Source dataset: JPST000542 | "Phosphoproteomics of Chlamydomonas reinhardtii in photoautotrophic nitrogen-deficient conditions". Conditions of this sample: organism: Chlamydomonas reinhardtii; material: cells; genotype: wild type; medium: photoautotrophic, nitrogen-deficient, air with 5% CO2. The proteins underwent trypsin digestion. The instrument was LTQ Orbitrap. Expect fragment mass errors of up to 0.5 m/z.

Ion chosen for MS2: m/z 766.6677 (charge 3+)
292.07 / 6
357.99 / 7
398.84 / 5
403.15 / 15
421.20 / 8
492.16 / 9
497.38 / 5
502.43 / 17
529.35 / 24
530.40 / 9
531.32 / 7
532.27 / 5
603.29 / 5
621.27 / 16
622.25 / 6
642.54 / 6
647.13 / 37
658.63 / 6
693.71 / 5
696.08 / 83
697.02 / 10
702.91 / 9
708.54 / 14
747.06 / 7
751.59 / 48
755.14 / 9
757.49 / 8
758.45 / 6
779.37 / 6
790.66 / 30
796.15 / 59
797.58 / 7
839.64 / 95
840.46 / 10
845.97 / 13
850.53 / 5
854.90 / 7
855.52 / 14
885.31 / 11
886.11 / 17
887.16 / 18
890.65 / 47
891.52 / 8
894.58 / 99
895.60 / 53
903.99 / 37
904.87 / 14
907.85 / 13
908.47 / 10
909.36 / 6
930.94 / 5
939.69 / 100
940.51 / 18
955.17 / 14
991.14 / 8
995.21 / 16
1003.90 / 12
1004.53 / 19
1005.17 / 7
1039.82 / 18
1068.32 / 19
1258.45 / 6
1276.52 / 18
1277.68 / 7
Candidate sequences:
1. YGAEAESAEPEAAKPGAS(ph)PTER 99%
PTMs: phosphorylation on S18 | Precursor mass error: -1.6 ppm
Assigned peaks: 292.07 is b3, 398.84 is y8-H3PO4^2+, 421.20 is b4, 492.16 is b5, 502.43 is y4, 621.27 is b6, 622.25 is b6 iso1, 642.54 is y6-H3PO4, 647.13 is y13-H3PO4^2+ or y12^2+, 696.08 is y13^2+, 702.91 is b14^2+, 708.54 is b7, 747.06 is y15-H3PO4^2+, 751.59 is b15^2+, 790.66 is y16-H3PO4^2+, 796.15 is y15^2+, 797.58 is y7, 839.64 is y16^2+, 894.58 is y8, 895.60 is y8 iso1, 903.99 is y17^2+, 908.47 is b9, 909.36 is b9 iso1, 939.69 is y18^2+, 955.17 is y19-H3PO4^2+, 995.21 is y19-H2O^2+, 1003.90 is y19^2+, 1039.82 is y20^2+, 1068.32 is y21^2+, 1276.52 is b13, 1277.68 is b13 iso1